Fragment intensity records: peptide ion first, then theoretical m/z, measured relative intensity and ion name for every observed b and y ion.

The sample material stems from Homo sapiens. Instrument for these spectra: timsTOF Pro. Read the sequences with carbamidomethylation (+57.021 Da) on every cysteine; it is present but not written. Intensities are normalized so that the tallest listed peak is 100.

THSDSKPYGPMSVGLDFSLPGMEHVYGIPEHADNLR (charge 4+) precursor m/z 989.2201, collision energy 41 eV
239.114(51) b2
326.146(18) b3
402.246(21) y3
441.173(27) b4
476.236(83) y8^2
528.205(37) b5
588.310(26) y5
601.269(46) b11^2
644.785(90) b12^2
656.300(49) b6
694.319(26) b13^2
722.830(63) b14^2
725.369(69) y6
760.884(12) y13^2
779.372(9) b15^2
825.405(11) y14^2
836.885(39) b16^2
854.411(41) y7
910.420(83) b17^2
919.436(50) y16^2
951.464(10) y8
953.936(38) b18^2
967.963(70) y17^2
973.437(17) b9
1010.478(49) b19^2
1024.505(43) y18^2
1064.548(23) y9
1068.021(19) y19^2
1121.570(10) y10
1141.555(100) y20^2
1199.068(33) y21^2
1217.556(48) b23^2
1284.121(30) y23^2
1284.633(51) y11
1333.655(52) y24^2
1383.702(9) y12
1502.204(53) b28^2

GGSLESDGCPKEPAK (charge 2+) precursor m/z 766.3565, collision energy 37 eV
315.166(35) b4
315.203(100) y3
444.209(76) b5
444.245(87) y4
531.241(62) b6
646.268(15) b7
669.393(82) y6
703.289(59) b8
829.424(75) y7
863.320(82) b9
886.445(96) y8
960.373(65) b10
1001.472(57) y9
1088.504(59) y10
1217.510(56) b12
1217.547(72) y11
1330.631(15) y12
1385.600(32) b14

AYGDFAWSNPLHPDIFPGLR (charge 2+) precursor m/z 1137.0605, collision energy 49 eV
407.156(18) b4
442.277(79) y4
554.225(34) b5
589.346(41) y5
625.262(32) b6
702.430(45) y6
811.341(21) b7
898.373(21) b8
914.509(100) y8
1012.416(39) b9
1051.568(48) y9
1164.652(9) y10
1222.553(33) b11
1261.705(41) y11
1359.612(56) b12

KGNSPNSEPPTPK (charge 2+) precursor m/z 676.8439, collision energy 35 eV
244.166(80) y2
300.167(47) b3
345.213(8) y3
539.319(18) y5
668.361(100) y6
685.326(16) b7
814.369(45) b8
911.422(18) b9
1109.522(38) b11

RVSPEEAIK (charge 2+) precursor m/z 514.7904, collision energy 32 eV
256.177(33) b2
260.197(12) y2
331.234(31) y3
343.209(17) b3
460.277(33) y4
569.304(79) b5
686.372(14) y6
698.347(100) b6
769.384(65) b7
773.404(12) y7
872.472(6) y8
882.468(39) b8

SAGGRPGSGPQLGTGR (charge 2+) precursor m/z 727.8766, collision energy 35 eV
333.188(67) y3
429.220(96) b5
503.294(69) y5
583.295(42) b7
631.352(67) y6
727.348(53) b9
728.405(95) y7
824.401(78) b10
872.458(100) y9
1026.533(42) y11
1065.544(18) b12
1122.565(38) b13

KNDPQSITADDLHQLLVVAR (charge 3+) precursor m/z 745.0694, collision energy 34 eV
468.293(37) y8^2
524.835(53) y9^2
557.377(79) y5
582.348(47) y10^2
639.862(50) y11^2
670.461(9) y6
675.380(60) y12^2
718.344(100) b13^2
725.904(51) y13^2
782.374(61) b14^2
782.446(44) y14^2
798.520(10) y7
825.962(46) y15^2
838.916(60) b15^2
935.578(56) y8
938.518(22) y17^2
955.484(30) b9
994.526(38) b18^2
1053.053(56) y19^2
1185.538(30) b11

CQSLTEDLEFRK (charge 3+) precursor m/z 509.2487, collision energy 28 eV
289.096(45) b2
303.214(83) y2
376.129(75) b3
404.222(57) y6^2
450.282(40) y3
468.743(39) y7^2
489.213(71) b4
519.267(69) y8^2
579.325(100) y4
590.260(22) b5
619.325(95) y10^2
683.354(42) y11^2
692.409(40) y5
807.436(35) y6
834.330(59) b7
936.479(9) y7
1037.526(47) y8
1365.701(40) y11

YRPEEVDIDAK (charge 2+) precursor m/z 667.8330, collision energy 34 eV
218.150(100) y2
320.172(21) b2
333.177(21) y3
446.261(68) y4
546.267(26) b4
561.288(92) y5
660.356(12) y6
675.310(54) b5
774.378(43) b6
789.399(49) y7
889.405(57) b7
1015.494(9) y9
1117.516(34) b9
1188.553(11) b10